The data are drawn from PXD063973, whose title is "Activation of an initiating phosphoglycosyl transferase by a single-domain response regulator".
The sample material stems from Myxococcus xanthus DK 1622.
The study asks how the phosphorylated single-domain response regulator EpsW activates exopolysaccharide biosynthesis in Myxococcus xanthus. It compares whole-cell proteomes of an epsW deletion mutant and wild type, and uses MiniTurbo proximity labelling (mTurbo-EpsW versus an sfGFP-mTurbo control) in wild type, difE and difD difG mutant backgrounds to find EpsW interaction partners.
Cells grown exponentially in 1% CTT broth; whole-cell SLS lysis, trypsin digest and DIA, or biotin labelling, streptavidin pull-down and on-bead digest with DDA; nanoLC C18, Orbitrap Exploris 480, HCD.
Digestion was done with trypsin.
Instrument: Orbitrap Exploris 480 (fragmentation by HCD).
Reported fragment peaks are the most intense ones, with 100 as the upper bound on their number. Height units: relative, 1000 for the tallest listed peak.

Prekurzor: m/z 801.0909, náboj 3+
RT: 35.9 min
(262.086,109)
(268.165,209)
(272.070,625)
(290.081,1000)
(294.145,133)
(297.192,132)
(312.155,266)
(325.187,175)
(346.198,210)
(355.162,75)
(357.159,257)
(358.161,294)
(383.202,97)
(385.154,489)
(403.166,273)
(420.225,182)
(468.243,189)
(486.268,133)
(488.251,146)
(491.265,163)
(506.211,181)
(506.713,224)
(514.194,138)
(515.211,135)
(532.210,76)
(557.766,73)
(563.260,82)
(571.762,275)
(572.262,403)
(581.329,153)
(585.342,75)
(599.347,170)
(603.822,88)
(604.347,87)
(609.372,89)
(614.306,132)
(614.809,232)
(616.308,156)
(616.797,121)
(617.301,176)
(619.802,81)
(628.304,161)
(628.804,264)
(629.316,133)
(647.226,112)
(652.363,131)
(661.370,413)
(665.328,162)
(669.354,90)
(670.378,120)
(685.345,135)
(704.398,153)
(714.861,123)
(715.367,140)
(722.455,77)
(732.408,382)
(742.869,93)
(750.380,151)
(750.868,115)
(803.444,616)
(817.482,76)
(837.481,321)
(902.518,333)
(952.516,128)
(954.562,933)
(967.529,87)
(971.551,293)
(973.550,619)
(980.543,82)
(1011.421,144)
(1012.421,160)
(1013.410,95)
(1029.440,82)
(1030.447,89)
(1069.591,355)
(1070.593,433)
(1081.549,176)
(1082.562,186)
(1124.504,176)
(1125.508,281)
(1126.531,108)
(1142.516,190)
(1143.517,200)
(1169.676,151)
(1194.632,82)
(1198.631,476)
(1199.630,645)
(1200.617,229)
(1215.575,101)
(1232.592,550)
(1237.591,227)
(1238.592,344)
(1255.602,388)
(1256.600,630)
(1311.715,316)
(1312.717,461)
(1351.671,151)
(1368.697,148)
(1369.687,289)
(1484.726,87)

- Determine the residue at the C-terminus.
  K = lysine.

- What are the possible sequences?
  * AGPVYQSGTLSGNPVAVAAGLAC[Carbamidomethyl]LK, probability 99%

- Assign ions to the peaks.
  m/z 297.192: a4
m/z 325.187: b4
m/z 420.225: y3
m/z 488.251: b5
m/z 491.265: y4
m/z 585.342: y12(2+)
m/z 604.347: y5
m/z 616.308: b6
m/z 661.370: y6
m/z 732.408: y7
m/z 803.444: y8
m/z 902.518: y9
m/z 973.550: y10
m/z 1169.676: y12
m/z 1215.575: b13-NH3
m/z 1232.592: b13

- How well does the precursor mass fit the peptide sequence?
  The error is +1.6 ppm relative to the theoretical m/z of 801.0897.

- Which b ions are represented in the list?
  b4, b5, b6 and b13.